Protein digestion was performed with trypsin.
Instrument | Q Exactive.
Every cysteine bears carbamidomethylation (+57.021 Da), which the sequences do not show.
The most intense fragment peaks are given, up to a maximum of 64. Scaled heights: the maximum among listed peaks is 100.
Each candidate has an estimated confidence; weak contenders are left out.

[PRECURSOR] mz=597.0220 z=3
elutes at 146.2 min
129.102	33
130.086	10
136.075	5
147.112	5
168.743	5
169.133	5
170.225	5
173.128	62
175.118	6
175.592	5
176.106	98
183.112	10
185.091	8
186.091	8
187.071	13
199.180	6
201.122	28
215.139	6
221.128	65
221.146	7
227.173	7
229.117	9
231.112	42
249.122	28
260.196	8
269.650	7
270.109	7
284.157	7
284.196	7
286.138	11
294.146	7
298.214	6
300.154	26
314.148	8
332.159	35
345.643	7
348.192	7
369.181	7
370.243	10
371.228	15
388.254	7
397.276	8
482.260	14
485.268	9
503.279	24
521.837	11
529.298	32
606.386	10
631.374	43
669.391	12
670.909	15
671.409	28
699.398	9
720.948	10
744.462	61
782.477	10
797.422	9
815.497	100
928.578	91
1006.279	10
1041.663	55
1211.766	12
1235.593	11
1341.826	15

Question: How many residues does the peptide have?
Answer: Residues: 16.

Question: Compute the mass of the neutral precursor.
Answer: The calculation (m/z − 1.00728) × 3 returns 1788.044 Da.

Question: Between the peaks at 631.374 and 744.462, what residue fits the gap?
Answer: Between the peaks lies a gap of 113.088, matching leucine or isoleucine (L/I), for which the residue mass is 113.084.

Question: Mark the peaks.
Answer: 147.11: y1 +K; 260.20: y2 +L; 388.25: y3 +Q; 503.28: y4 +D; 631.37: y5 +K; 744.46: y6 +I; 815.50: y7 +A; 928.58: y8 +L; 1041.66: y9 +L; 1211.77: y11 +GI; 606.39: y11++; 670.91: y12++ +E; 249.12: b2 +FT; 129.10: y1-H2O; 130.09: y1-NH3; 370.24: y3-H2O; 371.23: y3-NH3; 485.27: y4-H2O; 231.11: b2-H2O; 332.16: b3-H2O; 221.13: a2; 173.13: internal TV-CO; 183.11: internal TV-H2O; 187.07: internal EG; 199.18: internal IL-CO; 201.12: internal TV; 227.17: internal IL; 229.12: internal VE; 284.20: internal GIL; 286.14: internal VEG; 300.15: internal EGI; 397.28: internal GILL

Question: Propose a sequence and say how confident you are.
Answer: FTTVEGILLAIKDQLK - very strong